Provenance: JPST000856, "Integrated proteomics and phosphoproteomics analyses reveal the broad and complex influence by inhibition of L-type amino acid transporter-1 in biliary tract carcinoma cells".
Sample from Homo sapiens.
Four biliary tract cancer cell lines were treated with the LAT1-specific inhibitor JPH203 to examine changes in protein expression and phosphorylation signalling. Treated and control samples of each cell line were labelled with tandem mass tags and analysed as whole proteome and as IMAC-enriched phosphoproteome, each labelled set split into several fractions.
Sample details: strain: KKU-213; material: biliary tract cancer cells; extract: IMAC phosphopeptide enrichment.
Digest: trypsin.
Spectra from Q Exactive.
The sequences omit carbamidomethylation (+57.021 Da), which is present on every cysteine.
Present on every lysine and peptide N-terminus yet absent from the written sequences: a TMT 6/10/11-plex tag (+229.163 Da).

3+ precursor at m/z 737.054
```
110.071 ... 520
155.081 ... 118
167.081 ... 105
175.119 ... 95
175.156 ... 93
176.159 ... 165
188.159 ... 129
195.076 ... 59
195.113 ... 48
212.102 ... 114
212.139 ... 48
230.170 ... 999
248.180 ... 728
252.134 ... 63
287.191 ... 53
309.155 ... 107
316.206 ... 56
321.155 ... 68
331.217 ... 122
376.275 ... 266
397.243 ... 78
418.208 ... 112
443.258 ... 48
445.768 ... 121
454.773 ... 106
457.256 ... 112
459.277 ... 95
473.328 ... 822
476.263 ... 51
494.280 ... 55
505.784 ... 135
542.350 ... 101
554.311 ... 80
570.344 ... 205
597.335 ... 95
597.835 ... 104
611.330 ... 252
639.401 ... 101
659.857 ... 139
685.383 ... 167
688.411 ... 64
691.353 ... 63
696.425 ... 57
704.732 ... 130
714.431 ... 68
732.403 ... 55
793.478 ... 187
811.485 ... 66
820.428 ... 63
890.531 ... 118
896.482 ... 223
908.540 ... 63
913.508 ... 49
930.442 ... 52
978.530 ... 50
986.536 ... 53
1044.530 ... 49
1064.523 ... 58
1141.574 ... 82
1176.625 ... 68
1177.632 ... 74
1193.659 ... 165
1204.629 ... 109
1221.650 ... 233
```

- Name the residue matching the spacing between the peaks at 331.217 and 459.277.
  The gap equals 128.060 and corresponds to glutamine (Q), which has a residue mass of 128.059.

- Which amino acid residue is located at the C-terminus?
  Lysine [K].

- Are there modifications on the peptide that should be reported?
  Yes, the peptide has phosphorylation on S15.

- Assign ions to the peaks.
  y1 = 376.275, y2 = 473.328, b1 = 331.217, b2 = 459.277, b7 = 913.508, b7++ = 457.256, b8++ = 505.784, b9++ = 554.311, b10 = 1221.650, b10++ = 611.330, b11++ = 659.857, y3-H3PO4 = 542.350, y4-H3PO4 = 639.401, y5-H3PO4 = 696.425, y6-H3PO4 = 793.478, y6-H3PO4++ = 397.243, y7-H3PO4 = 890.531, y7-H3PO4++ = 445.768, b4-NH3 = 685.383, b7-NH3 = 896.482, b10-NH3 = 1204.629, a10 = 1193.659, int(PGG) = 212.102, int(GPP) = 252.134, int(PPN) = 309.155, intact tag = 230.170

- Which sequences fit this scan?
  TQSRPGGPPNPPGPS[Phospho]PK (confidence 0.99)

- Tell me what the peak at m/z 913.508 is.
  At m/z 913.508 the ion is b7, which denotes the first 7 residues (TQSRPGG), charge 1+.

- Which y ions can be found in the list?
  y1 and y2.

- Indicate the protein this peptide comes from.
  Protein Wiz (WIZ, O95785), residues 1092 to 1108.